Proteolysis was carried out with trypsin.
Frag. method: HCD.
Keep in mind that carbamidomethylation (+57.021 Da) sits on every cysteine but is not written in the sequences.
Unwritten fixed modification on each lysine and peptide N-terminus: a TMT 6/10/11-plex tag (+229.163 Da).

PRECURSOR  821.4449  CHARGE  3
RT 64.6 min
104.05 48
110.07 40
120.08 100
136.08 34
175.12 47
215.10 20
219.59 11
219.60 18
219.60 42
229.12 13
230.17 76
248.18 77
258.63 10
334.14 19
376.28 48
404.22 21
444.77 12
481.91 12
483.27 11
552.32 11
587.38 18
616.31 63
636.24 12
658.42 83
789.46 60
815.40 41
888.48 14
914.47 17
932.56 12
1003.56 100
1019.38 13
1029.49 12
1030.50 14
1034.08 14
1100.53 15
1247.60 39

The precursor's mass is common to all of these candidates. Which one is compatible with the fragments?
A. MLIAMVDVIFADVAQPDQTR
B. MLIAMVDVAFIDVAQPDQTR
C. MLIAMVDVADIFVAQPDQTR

A
Matched b and y ions by option: 12 for A, 10 for B and 9 for C.

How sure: fairly high, 90%
Labelled peaks:
1003.56 → b7
120.08 → F immonium
658.42 → b4
230.17 → cleaved tag
616.31 → y5
789.46 → b5
104.05 → M immonium
175.12 → y1
815.40 → y7
1247.60 → y11
404.22 → y3
215.10 → VD internal
334.14 → FAD internal
587.38 → b3
914.47 → y8
1100.53 → y10
1030.50 → y9 isotope
1029.49 → y9